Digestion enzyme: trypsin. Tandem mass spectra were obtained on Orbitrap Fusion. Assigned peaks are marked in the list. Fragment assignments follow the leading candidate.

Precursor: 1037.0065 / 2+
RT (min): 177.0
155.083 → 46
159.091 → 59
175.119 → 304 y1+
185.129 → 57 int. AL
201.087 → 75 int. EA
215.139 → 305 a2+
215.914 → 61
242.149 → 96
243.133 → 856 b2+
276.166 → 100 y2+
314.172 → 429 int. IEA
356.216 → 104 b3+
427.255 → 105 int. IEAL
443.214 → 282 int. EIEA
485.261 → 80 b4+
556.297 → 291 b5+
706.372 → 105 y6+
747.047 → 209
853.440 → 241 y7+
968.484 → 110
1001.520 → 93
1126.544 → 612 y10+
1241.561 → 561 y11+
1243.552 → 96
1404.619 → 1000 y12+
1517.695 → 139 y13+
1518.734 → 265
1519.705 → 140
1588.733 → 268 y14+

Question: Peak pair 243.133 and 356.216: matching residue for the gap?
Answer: Measured gap 113.083 versus residue mass 113.084: a match to leucine or isoleucine (L/I).

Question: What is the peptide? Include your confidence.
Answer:
  LEIEALYDGTDFSETLTR 99%

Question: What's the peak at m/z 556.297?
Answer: mz=556.297; ion=b5+; description=the first 5 residues (LEIEA), charge 1+

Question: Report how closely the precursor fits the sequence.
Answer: The m/z should be 1037.0048 in theory, so the error is +1.7 ppm.

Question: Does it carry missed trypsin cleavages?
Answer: No missed cleavages.

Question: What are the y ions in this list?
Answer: y1, y2, y6, y7, y10, y11, y12, y13 and y14.